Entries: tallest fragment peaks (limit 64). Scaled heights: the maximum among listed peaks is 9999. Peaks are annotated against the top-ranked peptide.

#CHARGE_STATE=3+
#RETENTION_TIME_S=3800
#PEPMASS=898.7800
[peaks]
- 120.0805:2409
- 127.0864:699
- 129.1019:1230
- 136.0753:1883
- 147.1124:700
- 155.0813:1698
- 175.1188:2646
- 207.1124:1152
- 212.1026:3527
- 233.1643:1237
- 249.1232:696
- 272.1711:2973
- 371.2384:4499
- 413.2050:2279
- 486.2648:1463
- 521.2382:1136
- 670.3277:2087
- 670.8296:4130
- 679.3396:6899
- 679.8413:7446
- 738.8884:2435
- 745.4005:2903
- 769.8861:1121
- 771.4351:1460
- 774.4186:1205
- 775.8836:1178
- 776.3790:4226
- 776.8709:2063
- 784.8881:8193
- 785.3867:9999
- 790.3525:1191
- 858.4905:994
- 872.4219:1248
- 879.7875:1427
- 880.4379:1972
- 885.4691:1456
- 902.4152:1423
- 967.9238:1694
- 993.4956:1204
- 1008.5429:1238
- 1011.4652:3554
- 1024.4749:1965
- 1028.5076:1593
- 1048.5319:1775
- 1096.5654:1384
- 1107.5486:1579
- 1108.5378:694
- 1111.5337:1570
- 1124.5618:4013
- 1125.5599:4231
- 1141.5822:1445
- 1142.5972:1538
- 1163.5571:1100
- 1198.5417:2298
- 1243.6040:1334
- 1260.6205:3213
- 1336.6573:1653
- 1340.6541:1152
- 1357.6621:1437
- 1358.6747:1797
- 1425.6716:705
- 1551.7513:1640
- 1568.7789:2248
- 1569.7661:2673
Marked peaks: imm. F 120.0805 | int(PG-CO) 127.0864 | imm. Y 136.0753 | int(PG) 155.0813 | y1 175.1188 | int(PGG) 212.1026 | y2 272.1711 | y3 371.2384 | y4 486.2648 | int(PGGPPD) 521.2382 | y12-H2O^2+ 670.3277 | y12-NH3^2+ 670.8296 | y12^2+ 679.3396 | y12^2+ M+1 679.8413 | y7 771.4351 | y15-H2O^2+ 775.8836 | y15-NH3^2+ 776.3790 | y15^2+ 784.8881 | y15^2+ M+1 785.3867 | y8 885.4691 | y19-H2O^2+ 1028.5076 | y9 1048.5319 | y21-H2O^2+ 1141.5822 | y10 1163.5571 | y11-NH3 1243.6040 | y11 1260.6205 | y12-NH3 1340.6541 | y12 1357.6621 | y12 M+1 1358.6747 | y15-NH3 1551.7513 | y15 1568.7789
Candidate peptides:
  [Acetyl]-TNHLLFNMLPGGPPDYNTALDVPR [probable, 90%]
PTMs: acetylation on the N-terminus
Molecular formula: C121H184N32O36S
Error: -3.3 ppm
Explained intensity: 61%
Backbone bonds with an ion: 11 of 23

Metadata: The biological source of the sample is Homo sapiens. Fragmentation type: HCD.